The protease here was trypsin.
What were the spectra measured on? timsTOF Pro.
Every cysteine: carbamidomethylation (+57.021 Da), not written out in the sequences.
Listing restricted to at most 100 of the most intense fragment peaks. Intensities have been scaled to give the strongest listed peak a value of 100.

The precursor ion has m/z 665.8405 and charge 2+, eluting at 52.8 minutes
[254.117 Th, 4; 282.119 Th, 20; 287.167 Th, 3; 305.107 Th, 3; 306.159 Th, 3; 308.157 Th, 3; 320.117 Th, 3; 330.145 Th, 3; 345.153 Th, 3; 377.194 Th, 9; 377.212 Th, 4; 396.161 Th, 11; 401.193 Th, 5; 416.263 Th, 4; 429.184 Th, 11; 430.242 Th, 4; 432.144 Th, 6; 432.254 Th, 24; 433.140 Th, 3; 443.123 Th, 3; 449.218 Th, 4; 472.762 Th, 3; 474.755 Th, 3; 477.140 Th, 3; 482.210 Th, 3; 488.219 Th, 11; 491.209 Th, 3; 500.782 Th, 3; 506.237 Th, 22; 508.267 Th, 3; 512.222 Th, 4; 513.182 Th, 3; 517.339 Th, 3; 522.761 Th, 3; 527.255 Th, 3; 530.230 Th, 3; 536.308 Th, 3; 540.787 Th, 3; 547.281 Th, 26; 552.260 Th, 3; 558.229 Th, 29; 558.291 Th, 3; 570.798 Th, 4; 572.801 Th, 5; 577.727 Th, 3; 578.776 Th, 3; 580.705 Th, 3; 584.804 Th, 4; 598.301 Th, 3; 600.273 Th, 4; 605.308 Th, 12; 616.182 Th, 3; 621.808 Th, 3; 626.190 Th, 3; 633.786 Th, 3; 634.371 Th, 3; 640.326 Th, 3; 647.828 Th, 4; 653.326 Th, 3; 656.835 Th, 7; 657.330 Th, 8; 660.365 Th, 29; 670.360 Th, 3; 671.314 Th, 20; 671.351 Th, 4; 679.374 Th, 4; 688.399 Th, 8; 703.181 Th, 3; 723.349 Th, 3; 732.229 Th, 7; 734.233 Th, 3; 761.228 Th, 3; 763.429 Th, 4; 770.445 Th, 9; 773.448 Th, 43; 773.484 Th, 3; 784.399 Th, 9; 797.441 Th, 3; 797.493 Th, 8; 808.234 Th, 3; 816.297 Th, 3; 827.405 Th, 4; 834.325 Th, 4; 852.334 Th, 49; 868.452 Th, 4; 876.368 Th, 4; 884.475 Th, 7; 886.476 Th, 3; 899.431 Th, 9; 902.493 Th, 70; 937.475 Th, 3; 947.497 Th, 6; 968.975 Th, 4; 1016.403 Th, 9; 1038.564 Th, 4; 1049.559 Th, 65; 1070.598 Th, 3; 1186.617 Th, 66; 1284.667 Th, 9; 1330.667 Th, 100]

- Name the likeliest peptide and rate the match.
  SGHFELIDISGR
Confidence in the match: 0.99

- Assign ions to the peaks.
  432.254 -> y4, 547.281 -> y5, 660.365 -> y6, 773.448 -> y7, 902.493 -> y8, 1049.559 -> y9, 1186.617 -> y10, 282.119 -> b3, 429.184 -> b4, 558.229 -> b5, 671.314 -> b6, 784.399 -> b7, 899.431 -> b8, 578.776 -> b11++, 884.475 -> y8-H2O, 584.804 -> y10-H2O++, 401.193 -> a4, 530.230 -> a5, 656.835 -> precursor-H2O++, 657.330 -> precursor-NH3++, 1330.667 -> precursor

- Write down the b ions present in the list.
  b3, b4, b5, b6, b7, b8 and b11.

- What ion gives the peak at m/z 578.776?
  At m/z 578.776 the ion is b11++, which denotes the first 11 residues (SGHFELIDISG), charge 2+.